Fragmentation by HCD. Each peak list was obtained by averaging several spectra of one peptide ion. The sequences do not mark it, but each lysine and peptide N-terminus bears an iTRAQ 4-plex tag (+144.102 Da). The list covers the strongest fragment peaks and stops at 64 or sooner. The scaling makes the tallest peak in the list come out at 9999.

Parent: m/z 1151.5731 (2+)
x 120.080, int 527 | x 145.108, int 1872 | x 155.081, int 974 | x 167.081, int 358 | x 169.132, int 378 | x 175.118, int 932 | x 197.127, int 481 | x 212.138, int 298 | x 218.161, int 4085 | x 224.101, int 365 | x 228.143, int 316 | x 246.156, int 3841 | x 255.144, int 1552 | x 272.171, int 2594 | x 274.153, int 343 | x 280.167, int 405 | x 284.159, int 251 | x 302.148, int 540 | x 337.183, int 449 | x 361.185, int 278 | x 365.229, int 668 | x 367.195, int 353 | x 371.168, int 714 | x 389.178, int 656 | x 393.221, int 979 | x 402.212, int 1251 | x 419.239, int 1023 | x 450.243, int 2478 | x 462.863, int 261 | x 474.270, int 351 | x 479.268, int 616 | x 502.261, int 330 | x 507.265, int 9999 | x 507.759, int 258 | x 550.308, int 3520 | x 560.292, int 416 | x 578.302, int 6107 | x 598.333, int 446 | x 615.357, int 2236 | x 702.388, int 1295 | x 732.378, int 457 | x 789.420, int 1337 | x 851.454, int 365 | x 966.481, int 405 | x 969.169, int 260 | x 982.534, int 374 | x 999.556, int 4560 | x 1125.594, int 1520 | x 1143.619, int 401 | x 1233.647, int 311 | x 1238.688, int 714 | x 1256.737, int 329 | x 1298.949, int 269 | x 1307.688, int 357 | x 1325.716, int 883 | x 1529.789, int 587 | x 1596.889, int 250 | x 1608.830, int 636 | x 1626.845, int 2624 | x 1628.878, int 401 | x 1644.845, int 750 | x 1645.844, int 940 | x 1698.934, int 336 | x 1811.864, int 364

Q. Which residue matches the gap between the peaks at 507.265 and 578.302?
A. A residue mass of 71.037, that of alanine (A), matches the observed gap of 71.037.

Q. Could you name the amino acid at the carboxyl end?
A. Arginine, i.e. R.

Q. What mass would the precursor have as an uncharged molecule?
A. The m/z less the proton mass (1.00728), all multiplied by 2, is 2301.132 Da.

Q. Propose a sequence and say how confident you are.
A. TFGGAPGFSLGS[Phospho]PLSSPVFPR
Estimated confidence: 98%

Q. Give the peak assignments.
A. immonium F (120.080); intact tag (145.108); int(PG) (155.081); int(PV-CO) (169.132); y1 (175.118); int(PV) (197.127); a1 (218.161); b1 (246.156); y2-NH3 (255.144); y2 (272.171); int(SPV) (284.159); int(PGF) (302.148); a2 (365.229); int(PGFS) (389.178); b2 (393.221); y3-NH3 (402.212); y3 (419.239); b3 (450.243); a4 (479.268); int(PGFSL) (502.261); b4 (507.265); a5 (550.308); b5-H2O (560.292); b5 (578.302); y5-NH3 (598.333); y5 (615.357); y6 (702.388); b7 (732.378); y7 (789.420); b9 (966.481); y9-NH3 (982.534); y9 (999.556); y11-H3PO4 (1125.594); y12-H3PO4 (1238.688); y13-H3PO4 (1325.716); y15-H3PO4 (1529.789); y16-H3PO4 (1626.845)

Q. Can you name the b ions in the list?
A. b1, b2, b3, b4, b5, b7 and b9.

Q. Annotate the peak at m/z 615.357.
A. m/z 615.357 is y5: the last 5 residues (PVFPR), charge 1+.

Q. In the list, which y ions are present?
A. y1, y2, y3, y5, y6, y7 and y9.